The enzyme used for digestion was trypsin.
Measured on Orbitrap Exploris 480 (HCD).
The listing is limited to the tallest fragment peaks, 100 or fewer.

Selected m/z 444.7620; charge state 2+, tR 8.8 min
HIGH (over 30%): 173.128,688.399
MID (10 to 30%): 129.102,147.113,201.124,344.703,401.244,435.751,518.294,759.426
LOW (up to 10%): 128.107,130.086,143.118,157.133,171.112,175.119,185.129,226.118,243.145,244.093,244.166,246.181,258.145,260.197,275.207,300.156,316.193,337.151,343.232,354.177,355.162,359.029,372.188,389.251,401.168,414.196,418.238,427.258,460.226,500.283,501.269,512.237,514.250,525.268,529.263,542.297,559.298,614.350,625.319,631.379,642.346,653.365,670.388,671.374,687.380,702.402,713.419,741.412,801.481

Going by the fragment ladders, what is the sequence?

For the precursor at m/z 444.7620 in charge state 2+, the neutral mass is 887.509 Da.

The y ladder begins at 19.018 (water plus a proton) and is read from the C-terminus:
y1 147.113: +128.095 = K
y2 275.207: +128.094 = K
y3 389.251: +114.044 = N
y4 518.294: +129.043 = E
y5 631.379: +113.085 = L/I
y6 688.399: +57.020 = G
y7 801.481: +113.082 = L/I
The whole peptide (MH+) lies 87.04 above the last y ion, matching S

b series from the N-terminal end, starting value H+ (1.007):
b2 201.124: +200.117 = a gap that may be L/I + S, or T + V (this step gives no order)
b3 258.145: +57.021 = G

The peptide comes out as SLGIENKK, calculated mass 887.508 Da. Telling L from I takes more than these masses.

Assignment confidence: 99%
Matched peaks:
129.102: y1-18
130.086: y1-17
143.118: internal LG-28
147.113: y1
171.112: internal LG
173.128: a2
201.124: b2
243.145: internal NK
244.093: internal EN
258.145: b3
275.207: y2
300.156: internal GIE
316.193: y5^2
344.703: y6^2
354.177: internal ENK-18
372.188: internal ENK
389.251: y3
401.244: y7^2
414.196: internal GIEN
435.751: precursor-18^2
500.283: y4-18
501.269: y4-17
518.294: y4
614.350: y5-17
631.379: y5
670.388: y6-18
671.374: y6-17
688.399: y6
801.481: y7